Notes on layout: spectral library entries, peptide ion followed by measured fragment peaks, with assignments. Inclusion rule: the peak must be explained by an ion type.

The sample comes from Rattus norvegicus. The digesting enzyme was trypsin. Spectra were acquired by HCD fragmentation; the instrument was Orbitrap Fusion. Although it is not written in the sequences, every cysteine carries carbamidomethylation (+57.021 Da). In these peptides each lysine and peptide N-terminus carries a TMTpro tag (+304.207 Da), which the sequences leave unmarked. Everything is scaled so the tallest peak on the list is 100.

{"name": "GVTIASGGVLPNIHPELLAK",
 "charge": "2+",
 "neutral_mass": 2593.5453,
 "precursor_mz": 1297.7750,
 "mz": [212.1028,227.1027,305.2140,325.1864,340.1867,362.2355,433.3094,434.2886,451.3198,461.3034,522.3566,544.3405,562.3516,635.4409,647.4398,657.4247,675.4357,746.4735,748.5249,833.5041,877.5655,890.5248,947.5470,974.6195,1018.6190,1046.6135,1093.6665,1111.6754,1159.7031,1435.8558],
 "relInt": [20,9,25,19,9,62,24,8,66,62,41,23,69,25,18,35,57,57,23,21,13,15,42,100,19,56,13,19,36,19],
 "label": ["int PN","int PE","intact tag","int LPN","int PEL","b1","a2","y1-17","y1","b2","y2","b3-18","b3","y3","a4","b4-18","b4","b5","y4","b6","y5","b7","b8","y6","a9","b9","y7-18","y7","b10","y10"]}
Confidence in the match: firm

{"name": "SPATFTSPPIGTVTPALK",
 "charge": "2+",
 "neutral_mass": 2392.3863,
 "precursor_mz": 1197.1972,
 "mz": [120.0809,141.1022,169.0970,183.1492,195.1130,211.1438,249.1232,252.1338,270.1445,305.2141,308.1965,364.2511,365.2182,369.2126,383.2282,392.2460,417.2137,451.3195,466.2653,518.2598,532.3414,560.3361,564.4039,565.3342,633.3887,635.4409,643.3727,661.3833,699.4385,714.4811,732.4935,780.4566,790.4414,808.4521,833.5407,891.4885,909.4995,932.6107,968.5346,978.5219,996.5311,1033.6569,1090.6755,1300.8119,1379.8511,1397.8674],
 "relInt": [4,2,5,6,4,3,2,8,5,20,8,24,5,3,2,91,3,65,7,2,13,25,31,8,5,5,9,26,10,2,100,9,12,17,27,10,18,4,5,17,17,3,8,5,5,20],
 "label": ["Imm-F","int PA-28","int PA","int PI-28","int PP","int PI","int TF","int PAT-18","int PAT","intact tag","int PPI","a1","int PPIG","int PIGT","int TPAL","b1","int PATF","y1","int PPIGT","int PATFT","a3","b3","y2","int PPIGTV","a4","y3","b4-18","b4","y11^2+","y4-18","y4","a5","b5-18","b5","y5","b6-18","b6","y6","a7","b7-18","b7","y7","y8","y10","y11-18","y11"]}
Confidence in the match: firm

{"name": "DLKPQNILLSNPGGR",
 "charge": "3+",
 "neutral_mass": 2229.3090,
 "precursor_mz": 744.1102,
 "mz": [158.0923,175.1189,212.1028,305.2142,340.1614,369.1879,386.2143,420.2411,453.2452,483.2296,483.3171,500.2573,533.3249,587.2887,652.8942,700.3733,709.4347,813.4583,926.5407,1040.5814,1265.6947],
 "relInt": [13,43,14,100,14,35,52,66,12,12,36,9,15,32,31,30,16,27,11,11,81],
 "label": ["y1-17","y1","int PGG","intact tag","int PQN","y4-17","y4","b1","int PQNI","y5-17","b3^2+","y5","b2","y6","b6^2+","y7","b7^2+","y8","y9","y10","y12"]}
Confidence in the match: firm